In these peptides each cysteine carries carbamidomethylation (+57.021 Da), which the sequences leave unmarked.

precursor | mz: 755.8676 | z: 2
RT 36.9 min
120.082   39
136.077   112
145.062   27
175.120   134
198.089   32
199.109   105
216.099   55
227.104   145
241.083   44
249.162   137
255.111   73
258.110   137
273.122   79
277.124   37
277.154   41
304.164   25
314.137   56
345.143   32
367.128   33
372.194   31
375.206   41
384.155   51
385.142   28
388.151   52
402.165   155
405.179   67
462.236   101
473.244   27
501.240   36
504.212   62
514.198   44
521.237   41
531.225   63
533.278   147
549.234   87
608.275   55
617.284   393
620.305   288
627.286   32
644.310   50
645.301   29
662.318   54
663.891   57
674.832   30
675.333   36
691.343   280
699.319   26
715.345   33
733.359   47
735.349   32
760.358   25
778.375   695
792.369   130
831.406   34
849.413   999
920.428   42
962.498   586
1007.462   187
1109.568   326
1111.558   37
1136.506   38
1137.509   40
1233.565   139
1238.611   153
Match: GSQEFLASASASAER
P(correct): 0.99
Other contenders: -
Calculated monoisotopic mass: 1509.7059 Da
Mass error: +9.7 ppm
Explained intensity: 67%
Bonds covered: 11 of 14
Observed mass: 1509.721 Da
Order not fixed by the main ion series: G1-S2, S10-A11, S12-A13
Peak labels: {"120.082": "immonium F", "145.062": "b2", "175.120": "y1", "198.089": "int SQ-H2O", "216.099": "int SQ", "255.111": "b3-H2O", "258.110": "int QE", "273.122": "b3", "304.164": "y2", "345.143": "int SQE", "384.155": "b4-H2O", "385.142": "b4-NH3", "402.165": "b4", "405.179": "int QEF", "462.236": "y4", "473.244": "y10-NH3++", "521.237": "a5", "531.225": "b5-H2O", "549.234": "b5", "620.305": "y6", "644.310": "b6-H2O", "662.318": "b6", "674.832": "y13-H2O++", "675.333": "y13-H2O++ isotope", "691.343": "y7", "715.345": "b7-H2O", "733.359": "b7", "760.358": "y8-H2O", "778.375": "y8", "831.406": "y9-H2O", "849.413": "y9", "962.498": "y10", "1109.568": "y11", "1238.611": "y12"}

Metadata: The sample was prepared from Homo sapiens. For these spectra the fragmentation method was HCD.